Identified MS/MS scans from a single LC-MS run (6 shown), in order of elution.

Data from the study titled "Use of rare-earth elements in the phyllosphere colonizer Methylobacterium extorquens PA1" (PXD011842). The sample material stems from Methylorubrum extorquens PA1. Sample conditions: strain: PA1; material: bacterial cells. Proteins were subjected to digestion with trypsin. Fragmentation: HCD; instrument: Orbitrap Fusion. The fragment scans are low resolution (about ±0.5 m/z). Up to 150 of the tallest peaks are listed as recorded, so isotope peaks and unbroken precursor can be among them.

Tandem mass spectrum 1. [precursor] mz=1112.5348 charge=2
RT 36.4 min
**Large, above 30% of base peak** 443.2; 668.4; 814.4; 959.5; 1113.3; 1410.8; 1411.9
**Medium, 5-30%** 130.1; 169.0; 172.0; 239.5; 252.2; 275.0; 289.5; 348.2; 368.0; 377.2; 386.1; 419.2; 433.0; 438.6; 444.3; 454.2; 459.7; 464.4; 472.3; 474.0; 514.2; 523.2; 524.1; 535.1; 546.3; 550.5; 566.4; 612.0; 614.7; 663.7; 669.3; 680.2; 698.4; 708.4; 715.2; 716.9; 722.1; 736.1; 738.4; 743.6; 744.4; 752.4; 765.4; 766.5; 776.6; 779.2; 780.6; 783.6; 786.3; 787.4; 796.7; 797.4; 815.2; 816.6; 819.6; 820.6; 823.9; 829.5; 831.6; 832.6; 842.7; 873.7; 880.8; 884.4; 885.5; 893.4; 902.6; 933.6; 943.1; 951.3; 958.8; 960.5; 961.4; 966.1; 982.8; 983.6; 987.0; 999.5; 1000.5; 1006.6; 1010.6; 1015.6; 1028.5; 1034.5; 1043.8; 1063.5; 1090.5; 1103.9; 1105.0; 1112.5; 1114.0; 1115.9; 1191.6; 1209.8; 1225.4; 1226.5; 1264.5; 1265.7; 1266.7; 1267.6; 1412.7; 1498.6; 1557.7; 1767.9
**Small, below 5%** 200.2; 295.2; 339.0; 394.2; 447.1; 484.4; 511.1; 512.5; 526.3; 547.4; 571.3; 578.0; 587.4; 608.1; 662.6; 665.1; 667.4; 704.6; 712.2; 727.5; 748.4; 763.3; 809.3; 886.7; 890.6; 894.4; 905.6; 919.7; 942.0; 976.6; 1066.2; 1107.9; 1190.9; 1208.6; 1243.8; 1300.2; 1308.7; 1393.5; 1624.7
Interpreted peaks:
130.1 y1-NH3
169.0 b2
443.2 y4
444.3 y4 iso1
526.3 b6-H2O
571.3 y5
668.4 y6
669.3 y6 iso1
698.4 b8-NH3
715.2 b8
786.3 a9
797.4 b9-NH3
814.4 b9
815.2 b9 iso1
831.6 y7
884.4 y8-H2O or y17^2
893.4 b10-H2O
902.6 y8
999.5 y9
1000.5 y9 iso1
1103.9 prec-H2O^2
1208.6 b13-NH3
1410.8 y13
1767.9 y17
Shortlist:
* APSSNSGNVPAENPAYPQPAQK	0.99
Chemical formula: C95H146N28O34

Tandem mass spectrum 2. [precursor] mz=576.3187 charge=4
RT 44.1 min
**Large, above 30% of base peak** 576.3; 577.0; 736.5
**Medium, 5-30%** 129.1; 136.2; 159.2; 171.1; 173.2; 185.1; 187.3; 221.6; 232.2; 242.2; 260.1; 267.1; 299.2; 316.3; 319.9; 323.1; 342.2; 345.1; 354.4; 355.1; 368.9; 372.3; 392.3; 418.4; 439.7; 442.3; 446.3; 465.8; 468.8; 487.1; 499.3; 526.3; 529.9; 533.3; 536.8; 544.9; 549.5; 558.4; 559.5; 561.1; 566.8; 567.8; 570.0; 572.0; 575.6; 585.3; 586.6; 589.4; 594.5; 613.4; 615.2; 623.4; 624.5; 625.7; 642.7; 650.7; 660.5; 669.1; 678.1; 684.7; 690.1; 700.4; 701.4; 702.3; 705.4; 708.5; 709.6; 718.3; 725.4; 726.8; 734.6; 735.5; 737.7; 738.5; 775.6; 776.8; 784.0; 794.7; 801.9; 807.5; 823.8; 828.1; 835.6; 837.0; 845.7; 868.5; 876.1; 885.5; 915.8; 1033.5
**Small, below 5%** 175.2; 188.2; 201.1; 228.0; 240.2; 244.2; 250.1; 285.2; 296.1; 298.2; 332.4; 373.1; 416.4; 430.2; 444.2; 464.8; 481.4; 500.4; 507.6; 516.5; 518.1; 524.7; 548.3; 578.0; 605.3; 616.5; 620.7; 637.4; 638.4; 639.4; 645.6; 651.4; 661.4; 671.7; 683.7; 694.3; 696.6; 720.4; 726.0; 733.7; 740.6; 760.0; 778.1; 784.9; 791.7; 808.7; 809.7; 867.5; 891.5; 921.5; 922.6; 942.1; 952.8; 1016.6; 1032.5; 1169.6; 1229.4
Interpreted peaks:
175.2 y1
442.3 y4
499.3 y5
585.3 y11^2
613.4 y6
623.4 b7
624.5 b7 iso1
678.1 y13^2
700.4 y7
734.6 y14^2
736.5 b8
737.7 b8 iso1
784.0 y15^2
801.9 b16^2
835.6 b9
845.7 b17^2
885.5 y9
1032.5 y10
1169.6 y11
Shortlist:
* VVRPGGGIVLANHFGQSNGPVAR	0.99
Chemical formula: C101H164N34O28

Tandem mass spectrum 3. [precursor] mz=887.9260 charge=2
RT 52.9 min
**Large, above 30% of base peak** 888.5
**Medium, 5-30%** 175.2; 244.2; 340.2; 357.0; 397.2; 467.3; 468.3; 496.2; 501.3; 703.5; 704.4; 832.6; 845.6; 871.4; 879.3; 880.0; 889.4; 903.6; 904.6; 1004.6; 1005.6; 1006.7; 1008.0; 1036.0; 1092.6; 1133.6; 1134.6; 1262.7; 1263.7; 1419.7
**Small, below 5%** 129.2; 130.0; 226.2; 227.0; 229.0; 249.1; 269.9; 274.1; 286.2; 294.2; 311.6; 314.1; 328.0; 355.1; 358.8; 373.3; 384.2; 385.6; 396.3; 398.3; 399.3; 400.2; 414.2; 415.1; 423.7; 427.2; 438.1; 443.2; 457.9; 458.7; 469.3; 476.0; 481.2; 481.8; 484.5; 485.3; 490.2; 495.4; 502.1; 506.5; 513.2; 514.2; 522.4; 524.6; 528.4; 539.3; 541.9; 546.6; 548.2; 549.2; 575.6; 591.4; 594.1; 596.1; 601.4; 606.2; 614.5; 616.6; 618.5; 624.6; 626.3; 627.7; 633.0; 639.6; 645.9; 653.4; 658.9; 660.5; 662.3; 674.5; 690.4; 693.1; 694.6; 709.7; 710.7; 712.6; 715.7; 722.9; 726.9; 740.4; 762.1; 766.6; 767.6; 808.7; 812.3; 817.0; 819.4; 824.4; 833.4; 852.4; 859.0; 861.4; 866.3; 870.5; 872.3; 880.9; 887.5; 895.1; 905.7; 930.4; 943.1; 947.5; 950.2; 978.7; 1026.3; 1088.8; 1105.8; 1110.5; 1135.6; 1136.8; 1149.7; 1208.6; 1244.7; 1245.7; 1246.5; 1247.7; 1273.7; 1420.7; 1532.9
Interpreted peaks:
175.2 y1
226.2 b2-H2O
244.2 b2
340.2 b3-NH3
357.0 b3
396.3 b4-H2O
397.2 b4-NH3
398.3 b4-NH3 iso1
414.2 b4
485.3 a5
495.4 b5-H2O
496.2 b5-NH3
501.3 y4
513.2 b5
614.5 a6
616.6 y5
703.5 y6
766.6 y14^2
832.6 y7
833.4 y7 iso1
879.3 prec-H2O^2
903.6 y8
1004.6 y9
1005.6 y9 iso1
1133.6 y10
1262.7 y11
Shortlist:
* QDLGVEETAESDNIVR	0.99
Chemical formula: C72H119N21O31

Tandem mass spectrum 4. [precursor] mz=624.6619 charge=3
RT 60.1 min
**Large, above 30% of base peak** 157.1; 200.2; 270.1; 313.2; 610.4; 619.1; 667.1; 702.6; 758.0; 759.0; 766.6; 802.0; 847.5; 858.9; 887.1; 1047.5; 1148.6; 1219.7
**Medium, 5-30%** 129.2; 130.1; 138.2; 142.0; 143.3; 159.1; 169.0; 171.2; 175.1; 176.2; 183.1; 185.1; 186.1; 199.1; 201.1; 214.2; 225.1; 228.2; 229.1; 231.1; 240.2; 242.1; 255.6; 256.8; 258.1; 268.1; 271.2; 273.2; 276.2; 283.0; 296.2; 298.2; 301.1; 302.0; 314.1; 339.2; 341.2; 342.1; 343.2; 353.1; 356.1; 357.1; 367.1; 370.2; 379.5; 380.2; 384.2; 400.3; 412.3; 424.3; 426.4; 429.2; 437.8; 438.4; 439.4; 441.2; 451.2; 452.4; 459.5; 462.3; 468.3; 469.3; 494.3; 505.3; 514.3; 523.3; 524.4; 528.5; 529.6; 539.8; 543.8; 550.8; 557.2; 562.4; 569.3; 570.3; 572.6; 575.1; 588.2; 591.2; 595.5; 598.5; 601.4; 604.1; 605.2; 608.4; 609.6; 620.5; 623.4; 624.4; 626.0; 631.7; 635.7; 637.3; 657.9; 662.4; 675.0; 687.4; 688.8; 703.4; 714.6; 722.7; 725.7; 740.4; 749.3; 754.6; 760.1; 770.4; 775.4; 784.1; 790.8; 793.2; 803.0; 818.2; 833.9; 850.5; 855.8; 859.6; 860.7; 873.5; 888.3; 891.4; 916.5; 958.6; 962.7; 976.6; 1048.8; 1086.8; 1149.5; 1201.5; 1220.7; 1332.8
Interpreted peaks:
130.1 y1-NH3
157.1 b2
270.1 b3
276.2 y2
296.2 y5^2
313.2 a4
341.2 b4
462.3 y4
523.3 b6-NH3
524.4 y10^2
601.4 y12-H2O^2
610.4 y12^2
619.1 prec-H2O^3
662.4 y6
667.1 y13^2
702.6 y14^2
766.6 y15^2
802.0 y16^2
847.5 y8
858.9 y17^2
887.1 y18^2
1047.5 y10
1148.6 y11
1149.5 y11 iso1
1219.7 y12
1220.7 y12 iso1
1332.8 y13
Shortlist:
* VGLAQAIATAEGKAEGEEK	0.99
Chemical formula: C79H134N22O30

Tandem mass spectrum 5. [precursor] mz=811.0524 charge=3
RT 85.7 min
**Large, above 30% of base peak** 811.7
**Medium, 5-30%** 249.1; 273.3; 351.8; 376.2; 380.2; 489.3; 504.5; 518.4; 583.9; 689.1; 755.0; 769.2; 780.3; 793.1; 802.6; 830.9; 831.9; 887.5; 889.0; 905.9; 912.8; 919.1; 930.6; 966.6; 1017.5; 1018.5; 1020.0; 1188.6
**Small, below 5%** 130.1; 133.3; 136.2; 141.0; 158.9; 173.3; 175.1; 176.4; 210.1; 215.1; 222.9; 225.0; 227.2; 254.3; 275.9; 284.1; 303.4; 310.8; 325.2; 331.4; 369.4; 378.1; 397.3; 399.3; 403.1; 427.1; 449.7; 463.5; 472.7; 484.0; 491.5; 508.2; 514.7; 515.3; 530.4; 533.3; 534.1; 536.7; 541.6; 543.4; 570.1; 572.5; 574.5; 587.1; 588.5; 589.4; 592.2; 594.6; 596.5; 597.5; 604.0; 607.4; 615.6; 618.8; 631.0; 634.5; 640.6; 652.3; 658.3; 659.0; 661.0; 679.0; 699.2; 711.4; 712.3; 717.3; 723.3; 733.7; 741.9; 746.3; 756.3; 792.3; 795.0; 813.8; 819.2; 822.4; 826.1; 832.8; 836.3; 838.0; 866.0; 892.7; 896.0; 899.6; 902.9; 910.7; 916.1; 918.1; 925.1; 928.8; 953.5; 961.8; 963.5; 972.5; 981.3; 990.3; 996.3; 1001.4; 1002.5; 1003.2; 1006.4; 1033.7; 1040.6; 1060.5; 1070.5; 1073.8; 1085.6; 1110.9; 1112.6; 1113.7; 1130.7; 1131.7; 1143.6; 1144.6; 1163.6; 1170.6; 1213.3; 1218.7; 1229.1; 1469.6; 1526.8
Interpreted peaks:
175.1 y1
376.2 y3
489.3 y4
588.5 y5
792.3 b9
928.8 y17^2
1002.5 b11
1017.5 y9
1018.5 y9 iso1
1112.6 y10-H2O
1170.6 b13-H2O
1188.6 b13
1526.8 y14
Shortlist:
* GDGSGAMTDLPEGILGENEVLSNR	0.90
Chemical formula: C99H163N29O40S

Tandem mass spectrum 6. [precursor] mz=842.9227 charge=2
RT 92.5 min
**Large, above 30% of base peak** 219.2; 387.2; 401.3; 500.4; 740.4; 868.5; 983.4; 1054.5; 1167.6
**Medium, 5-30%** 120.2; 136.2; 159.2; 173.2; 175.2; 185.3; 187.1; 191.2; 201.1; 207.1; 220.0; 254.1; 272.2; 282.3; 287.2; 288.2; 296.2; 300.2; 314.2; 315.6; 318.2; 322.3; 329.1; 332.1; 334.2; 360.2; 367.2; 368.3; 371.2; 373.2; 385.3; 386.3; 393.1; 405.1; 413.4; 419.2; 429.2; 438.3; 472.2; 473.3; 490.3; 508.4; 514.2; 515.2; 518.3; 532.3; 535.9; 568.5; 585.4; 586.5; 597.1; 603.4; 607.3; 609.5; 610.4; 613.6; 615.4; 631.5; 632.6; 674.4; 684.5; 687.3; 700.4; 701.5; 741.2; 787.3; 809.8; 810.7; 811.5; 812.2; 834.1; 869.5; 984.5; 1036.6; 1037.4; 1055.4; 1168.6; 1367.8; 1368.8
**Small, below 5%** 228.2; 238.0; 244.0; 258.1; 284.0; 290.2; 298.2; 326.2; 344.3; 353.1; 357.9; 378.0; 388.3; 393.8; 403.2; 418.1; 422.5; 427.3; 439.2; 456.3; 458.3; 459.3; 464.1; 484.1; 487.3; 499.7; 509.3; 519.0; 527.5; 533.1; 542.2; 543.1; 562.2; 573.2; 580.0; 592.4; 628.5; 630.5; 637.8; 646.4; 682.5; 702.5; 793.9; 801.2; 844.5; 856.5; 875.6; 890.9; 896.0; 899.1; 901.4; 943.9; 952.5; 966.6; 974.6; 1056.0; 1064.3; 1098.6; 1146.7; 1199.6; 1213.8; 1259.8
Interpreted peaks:
120.2 imm F
175.2 y1
191.2 a2
201.1 b2-H2O
219.2 b2
290.2 a3
300.2 b3-H2O
318.2 b3
322.3 y2
387.2 b4-H2O
388.3 b4-H2O iso1
393.1 y3
405.1 b4
490.3 a5 or y4-H2O
500.4 b5-H2O
508.4 y4
509.3 y4 iso1
518.3 b5
603.4 a6
609.5 y5
610.4 y5 iso1
613.6 b6-H2O
631.5 b6
632.6 b6 iso1
674.4 a7
740.4 y6
741.2 y6 iso1
811.5 y7
856.5 b9-H2O
868.5 y8
869.5 y8 iso1
983.4 y9
984.5 y9 iso1
1054.5 y10
1055.4 y10 iso1
1167.6 y11
1168.6 y11 iso1
1367.8 y13
1368.8 y13 iso1
Shortlist:
* AFVSLLADGAMTDAFR	0.99
Chemical formula: C75H117N19O23S